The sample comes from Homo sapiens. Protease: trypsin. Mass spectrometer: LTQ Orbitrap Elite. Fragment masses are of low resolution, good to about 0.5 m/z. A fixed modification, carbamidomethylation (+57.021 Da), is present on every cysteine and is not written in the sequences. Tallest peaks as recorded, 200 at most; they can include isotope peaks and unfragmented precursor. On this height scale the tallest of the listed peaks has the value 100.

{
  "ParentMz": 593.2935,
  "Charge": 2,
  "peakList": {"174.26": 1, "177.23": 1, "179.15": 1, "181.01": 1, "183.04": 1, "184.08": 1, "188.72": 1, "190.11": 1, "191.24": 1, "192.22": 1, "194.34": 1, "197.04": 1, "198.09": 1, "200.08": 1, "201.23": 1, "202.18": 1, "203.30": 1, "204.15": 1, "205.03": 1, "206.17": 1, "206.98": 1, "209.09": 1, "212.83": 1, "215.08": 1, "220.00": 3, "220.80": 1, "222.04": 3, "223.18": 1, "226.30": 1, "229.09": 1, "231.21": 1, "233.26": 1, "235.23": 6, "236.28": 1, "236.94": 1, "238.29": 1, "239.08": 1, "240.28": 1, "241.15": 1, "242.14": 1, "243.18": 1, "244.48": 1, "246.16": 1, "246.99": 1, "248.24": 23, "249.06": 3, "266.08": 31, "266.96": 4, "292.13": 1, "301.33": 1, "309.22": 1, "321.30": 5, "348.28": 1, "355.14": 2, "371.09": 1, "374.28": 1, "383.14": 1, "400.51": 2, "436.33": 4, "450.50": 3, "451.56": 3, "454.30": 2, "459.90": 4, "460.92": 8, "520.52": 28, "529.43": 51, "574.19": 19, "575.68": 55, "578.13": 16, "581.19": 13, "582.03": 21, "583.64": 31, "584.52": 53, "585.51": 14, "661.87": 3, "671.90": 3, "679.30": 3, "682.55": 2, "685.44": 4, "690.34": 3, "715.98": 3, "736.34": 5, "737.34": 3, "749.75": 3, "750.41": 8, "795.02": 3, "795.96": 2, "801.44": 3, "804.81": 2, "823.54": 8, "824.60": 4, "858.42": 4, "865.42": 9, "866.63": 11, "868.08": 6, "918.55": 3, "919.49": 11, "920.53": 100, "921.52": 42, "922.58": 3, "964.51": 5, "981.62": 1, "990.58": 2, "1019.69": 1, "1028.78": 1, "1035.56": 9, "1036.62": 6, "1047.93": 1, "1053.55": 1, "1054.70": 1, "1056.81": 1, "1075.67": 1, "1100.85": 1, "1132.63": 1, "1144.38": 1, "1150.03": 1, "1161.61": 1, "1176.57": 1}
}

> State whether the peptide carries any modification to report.
Affirmative: a SILAC label on K13.

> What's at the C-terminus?
Lysine, K.

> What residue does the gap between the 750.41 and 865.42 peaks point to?
Spacing 115.01 -> aspartate (D), residue mass 115.03.

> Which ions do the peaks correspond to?
- 248.24: b3-H2O
- 266.08: b3
- 321.30: y3
- 436.33: y4
- 460.92: y10^2+
- 520.52: y11-H2O^2+
- 529.43: y11^2+
- 584.52: precursor-H2O^2+
- 679.30: y7
- 736.34: y8
- 750.41: b9
- 823.54: y9
- 824.60: y9 isotope
- 865.42: b10
- 920.53: y10
- 921.52: y10 isotope
- 964.51: b11
- 1035.56: b12
- 1036.62: b12 isotope

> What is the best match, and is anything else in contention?
GAHPSGGADDVAK[Label:2H(4)] (very strong)